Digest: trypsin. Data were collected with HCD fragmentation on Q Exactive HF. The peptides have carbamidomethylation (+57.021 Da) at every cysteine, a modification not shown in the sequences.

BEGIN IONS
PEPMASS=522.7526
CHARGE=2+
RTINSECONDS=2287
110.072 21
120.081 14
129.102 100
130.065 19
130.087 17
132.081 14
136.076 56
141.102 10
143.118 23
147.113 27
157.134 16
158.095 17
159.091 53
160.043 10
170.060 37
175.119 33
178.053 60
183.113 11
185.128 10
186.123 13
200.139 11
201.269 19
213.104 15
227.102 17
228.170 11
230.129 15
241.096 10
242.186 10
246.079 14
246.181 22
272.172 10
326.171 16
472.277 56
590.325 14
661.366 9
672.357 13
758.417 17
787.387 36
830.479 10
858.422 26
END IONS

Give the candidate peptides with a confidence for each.
WADAEPEVK
Probability: 99%
Competing matches: -

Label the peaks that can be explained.
129.102 [y1-18], 130.087 [y1-17], 147.113 [y1], 159.091 [imm. W], 228.170 [y2-18], 230.129 [a2], 246.181 [y2], 326.171 [int. PEV], 472.277 [y4], 672.357 [y6], 787.387 [y7], 858.422 [y8]

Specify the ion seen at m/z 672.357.
m/z 672.357 represents y6, namely the last 6 residues (AEPEVK), charge 1+.

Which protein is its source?
HMG box domain-containing protein (GEV33_008829, A0A8J6HG03), residues 554 to 562.

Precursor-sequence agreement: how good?
Expected m/z 522.7535; deviation -1.7 ppm.

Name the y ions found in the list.
y1, y2, y4, y6, y7 and y8.